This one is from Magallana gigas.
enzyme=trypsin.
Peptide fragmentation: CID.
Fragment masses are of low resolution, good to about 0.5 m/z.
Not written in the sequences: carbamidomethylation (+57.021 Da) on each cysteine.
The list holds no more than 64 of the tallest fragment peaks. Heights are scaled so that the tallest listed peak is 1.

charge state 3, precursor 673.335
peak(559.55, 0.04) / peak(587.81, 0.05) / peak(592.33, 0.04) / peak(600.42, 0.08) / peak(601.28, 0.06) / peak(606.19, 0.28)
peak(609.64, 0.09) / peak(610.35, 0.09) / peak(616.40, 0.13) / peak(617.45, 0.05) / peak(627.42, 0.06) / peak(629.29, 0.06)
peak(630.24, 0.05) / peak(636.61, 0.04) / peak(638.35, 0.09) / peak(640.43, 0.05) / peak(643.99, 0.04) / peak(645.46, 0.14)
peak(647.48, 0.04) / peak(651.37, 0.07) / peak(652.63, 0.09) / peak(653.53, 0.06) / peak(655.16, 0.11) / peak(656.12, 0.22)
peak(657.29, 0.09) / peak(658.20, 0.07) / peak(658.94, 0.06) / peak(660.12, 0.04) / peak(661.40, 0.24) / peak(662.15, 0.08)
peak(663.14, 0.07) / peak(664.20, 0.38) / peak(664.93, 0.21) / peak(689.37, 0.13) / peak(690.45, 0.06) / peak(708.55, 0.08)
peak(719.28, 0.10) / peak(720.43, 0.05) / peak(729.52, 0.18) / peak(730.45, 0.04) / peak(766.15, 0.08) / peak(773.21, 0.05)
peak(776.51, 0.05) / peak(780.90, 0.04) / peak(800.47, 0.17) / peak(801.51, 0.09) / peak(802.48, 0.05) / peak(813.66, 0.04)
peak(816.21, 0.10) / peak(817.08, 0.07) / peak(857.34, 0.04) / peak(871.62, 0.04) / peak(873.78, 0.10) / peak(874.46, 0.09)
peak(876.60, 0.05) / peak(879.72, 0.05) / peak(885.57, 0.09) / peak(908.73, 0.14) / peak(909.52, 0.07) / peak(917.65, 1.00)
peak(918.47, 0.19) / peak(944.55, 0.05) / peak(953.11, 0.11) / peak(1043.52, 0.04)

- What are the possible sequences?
  LASDTDEKDNEAINEILK (99%)

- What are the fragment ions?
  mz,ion
609.64,b11(2+)
616.40,y5
617.45,y5 M+1
643.99,y11(2+)
645.46,b12(2+)
708.55,y12(2+)
729.52,y6
730.45,y6 M+1
766.15,y13(2+)
800.47,y7
801.51,y7 M+1
917.65,y16(2+)
953.11,y17(2+)
1043.52,y9

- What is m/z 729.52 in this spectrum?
  m/z 729.52 is identified as y6, representing the last 6 residues (INEILK), charge 1+.

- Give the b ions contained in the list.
  b11 and b12.

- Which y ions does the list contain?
  y5, y6, y7, y9, y11, y12, y13, y16 and y17.

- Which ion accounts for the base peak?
  Identity of m/z 917.65: y16(2+) - the last 16 residues (SDTDEKDNEAINEILK), charge 2+.